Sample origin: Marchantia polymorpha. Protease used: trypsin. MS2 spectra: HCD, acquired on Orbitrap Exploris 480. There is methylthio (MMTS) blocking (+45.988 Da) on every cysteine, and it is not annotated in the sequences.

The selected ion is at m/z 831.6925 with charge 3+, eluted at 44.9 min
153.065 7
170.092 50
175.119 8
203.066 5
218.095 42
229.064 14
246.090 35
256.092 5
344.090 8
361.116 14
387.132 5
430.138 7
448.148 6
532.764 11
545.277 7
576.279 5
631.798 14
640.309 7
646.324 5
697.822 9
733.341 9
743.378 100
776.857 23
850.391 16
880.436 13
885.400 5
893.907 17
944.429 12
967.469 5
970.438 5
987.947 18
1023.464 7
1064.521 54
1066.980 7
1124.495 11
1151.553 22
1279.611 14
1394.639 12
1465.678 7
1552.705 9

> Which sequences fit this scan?
NMDSASTSFSADQSPSHPTGNQAR
Match probability: 0.99

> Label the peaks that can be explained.
175.12,y1
545.28,y5
646.32,y6
743.38,y7
880.44,y8
967.47,y9
1064.52,y10
532.76,y10++
1151.55,y11
576.28,y11++
1279.61,y12
640.31,y12++
1394.64,y13
697.82,y13++
1465.68,y14
733.34,y14++
1552.71,y15
776.86,y15++
850.39,y16++
893.91,y17++
944.43,y18++
987.95,y19++
1023.46,y20++
1066.98,y21++
1124.50,y22++
246.09,b2
361.12,b3
448.15,b4
631.80,y12-NH3++
885.40,y17-NH3++
229.06,b2-NH3
344.09,b3-NH3
430.14,b4-H2O
218.10,a2
203.07,int(DS)